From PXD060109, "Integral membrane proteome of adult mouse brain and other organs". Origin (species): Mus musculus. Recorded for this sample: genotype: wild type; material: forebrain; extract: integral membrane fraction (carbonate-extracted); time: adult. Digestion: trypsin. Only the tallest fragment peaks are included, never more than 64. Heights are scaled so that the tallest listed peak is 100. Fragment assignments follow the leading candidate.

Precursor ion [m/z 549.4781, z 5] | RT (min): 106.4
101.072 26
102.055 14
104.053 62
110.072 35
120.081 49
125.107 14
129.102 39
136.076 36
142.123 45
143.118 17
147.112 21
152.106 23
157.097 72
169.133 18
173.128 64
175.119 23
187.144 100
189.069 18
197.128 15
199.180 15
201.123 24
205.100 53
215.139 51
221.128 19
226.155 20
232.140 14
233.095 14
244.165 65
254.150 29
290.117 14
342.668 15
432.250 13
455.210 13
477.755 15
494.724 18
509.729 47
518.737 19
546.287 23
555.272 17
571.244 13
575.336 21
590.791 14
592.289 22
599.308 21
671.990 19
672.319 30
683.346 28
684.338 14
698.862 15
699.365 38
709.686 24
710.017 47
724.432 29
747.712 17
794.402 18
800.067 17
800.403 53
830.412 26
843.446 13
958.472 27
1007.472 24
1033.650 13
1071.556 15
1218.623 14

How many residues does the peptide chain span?
24 amino acid residues.

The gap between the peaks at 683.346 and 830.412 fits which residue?
Spacing 147.066 -> phenylalanine (F), residue mass 147.068.

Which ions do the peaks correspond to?
- 147.112: y1
- 244.165: y2
- 546.287: y5
- 683.346: y6
- 830.412: y7
- 958.472: y8
- 1071.556: y9
- 1218.623: y10
- 1007.472: y17++
- 671.990: y17+++
- 709.686: y18+++
- 800.067: y21+++
- 215.139: b2
- 129.102: y1-H2O
- 226.155: y2-H2O
- 197.128: b2-H2O
- 187.144: a2
- 290.117: int TMG
- 101.072: immonium Q
- 104.053: immonium M
- 110.072: immonium H
- 120.081: immonium F
- 672.319: y17+++ isotope
- 710.017: y18+++ isotope

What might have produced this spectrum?
LTMGTLLNSDRDHAFLQFHNSTPK
Assignment confidence: 0.99